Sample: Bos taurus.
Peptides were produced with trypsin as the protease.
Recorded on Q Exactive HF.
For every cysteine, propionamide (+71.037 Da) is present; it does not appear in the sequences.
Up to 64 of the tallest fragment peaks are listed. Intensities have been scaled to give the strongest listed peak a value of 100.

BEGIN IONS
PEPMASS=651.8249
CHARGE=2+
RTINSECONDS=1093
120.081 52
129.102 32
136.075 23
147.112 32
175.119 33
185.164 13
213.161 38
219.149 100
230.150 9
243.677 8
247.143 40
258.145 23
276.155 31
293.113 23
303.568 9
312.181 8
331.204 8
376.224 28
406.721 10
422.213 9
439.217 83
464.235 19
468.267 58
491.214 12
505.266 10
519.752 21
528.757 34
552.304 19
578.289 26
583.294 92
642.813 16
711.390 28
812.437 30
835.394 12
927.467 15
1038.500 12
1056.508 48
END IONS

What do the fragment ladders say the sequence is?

Charge 2+ and m/z 651.8249 put the neutral mass of the precursor at 1301.635 Da.

Here is the y series, read from the C-terminus and starting from water plus a proton (19.018):
y1 175.119: +156.101 = R
y2 312.181: +137.062 = H
y 468.267: +156.086 = a gap consistent with R, or G + V
y 583.294: +115.027 = perhaps D
y 711.390: +128.096 = K
y 812.437: +101.047 = T
y 927.467: +115.030 = D
y 1056.508: +129.041 = E
Difference between MH+ and the last y ion: 246.13 = a gap consistent with F + V

Reading the b ions from the N-terminus, with a proton (1.007) as the start:
b2 247.143: +246.136 = a gap consistent with F + V
b4 491.214: +244.071 = a gap consistent with D + E, or M(+15.99) + P
b 835.394: +344.180 = a stretch of undetermined residues

Sequence with mass gaps: (246.136 Da)EDTK(115.027 Da)(156.086 Da)HR.

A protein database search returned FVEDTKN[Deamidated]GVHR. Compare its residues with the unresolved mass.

Gap 246.136 -> FV (246.137)
Gap 115.027 -> N[Deamidated] (115.027)
Gap 156.086 -> GV (156.090)
Calculated mass 1301.636 Da; observed 1301.635 Da.

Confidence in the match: 99%
Fragment annotation: immonium F at 120.081, y1 at 175.119, a2 at 219.149, internal TK at 230.150, b2 at 247.143, y2 at 312.181, y7++ at 406.721, y8++ at 464.235, y4 at 468.267, b4 at 491.214, y9-H2O++ at 519.752, y9++ at 528.757, y10++ at 578.289, y5 at 583.294, precursor-H2O++ at 642.813, y6 at 711.390, y7 at 812.437, b7 at 835.394, y8 at 927.467, y9-H2O at 1038.500, y9 at 1056.508